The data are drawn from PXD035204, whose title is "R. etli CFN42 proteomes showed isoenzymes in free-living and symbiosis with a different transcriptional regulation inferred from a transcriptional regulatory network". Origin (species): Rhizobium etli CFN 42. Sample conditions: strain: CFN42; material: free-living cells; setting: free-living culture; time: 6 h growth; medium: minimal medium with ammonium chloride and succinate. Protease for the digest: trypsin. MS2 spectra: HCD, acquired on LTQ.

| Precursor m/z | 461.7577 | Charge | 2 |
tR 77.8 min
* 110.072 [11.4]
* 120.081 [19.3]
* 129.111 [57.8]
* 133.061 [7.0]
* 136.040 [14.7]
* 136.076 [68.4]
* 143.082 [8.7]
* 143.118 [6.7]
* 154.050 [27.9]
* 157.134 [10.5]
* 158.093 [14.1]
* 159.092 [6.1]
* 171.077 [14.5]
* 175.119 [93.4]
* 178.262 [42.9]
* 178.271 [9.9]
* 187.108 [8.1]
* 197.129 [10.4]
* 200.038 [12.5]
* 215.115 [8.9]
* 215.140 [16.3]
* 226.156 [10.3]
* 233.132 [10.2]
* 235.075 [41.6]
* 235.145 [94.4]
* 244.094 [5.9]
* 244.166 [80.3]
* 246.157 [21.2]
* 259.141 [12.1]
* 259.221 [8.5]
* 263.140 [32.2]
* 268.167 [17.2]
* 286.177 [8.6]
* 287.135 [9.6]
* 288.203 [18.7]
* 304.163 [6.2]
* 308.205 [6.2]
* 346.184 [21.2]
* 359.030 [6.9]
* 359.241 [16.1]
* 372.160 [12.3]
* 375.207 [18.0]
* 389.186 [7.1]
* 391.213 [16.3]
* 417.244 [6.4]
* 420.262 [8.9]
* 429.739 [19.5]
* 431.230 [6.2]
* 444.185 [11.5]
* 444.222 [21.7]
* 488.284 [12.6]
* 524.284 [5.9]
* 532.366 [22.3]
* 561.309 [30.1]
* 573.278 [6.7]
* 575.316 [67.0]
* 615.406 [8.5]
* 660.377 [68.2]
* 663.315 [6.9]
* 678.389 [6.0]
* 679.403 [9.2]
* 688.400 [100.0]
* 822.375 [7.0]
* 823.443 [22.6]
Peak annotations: {"244.166": "y(2)", "375.207": "y(3)", "561.309": "y(5)", "660.377": "y(6)", "823.443": "y(7)", "263.140": "b(2)", "226.156": "y(2)-H2O", "431.230": "b(4)-H2O", "235.145": "a(2)", "268.167": "int(VSV-H2O)", "286.177": "int(VSV)", "136.076": "imm Y"}
First choice: VYVSVMPK
Match probability: 98%
Next best: n/a
Formula: C43H71N9O11S | Matched intensity: 33% | Bond coverage: 5 of 7 | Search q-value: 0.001 | Neutral mass: 921.501 Da
Probable second peptide in the scan: SM(ox)LSALER [z=2] - y(1) 175.119, b(2) 235.075, y(2) 304.163, y(3) 417.244, y(4) 488.284, y(5) 575.316, y(6) 688.400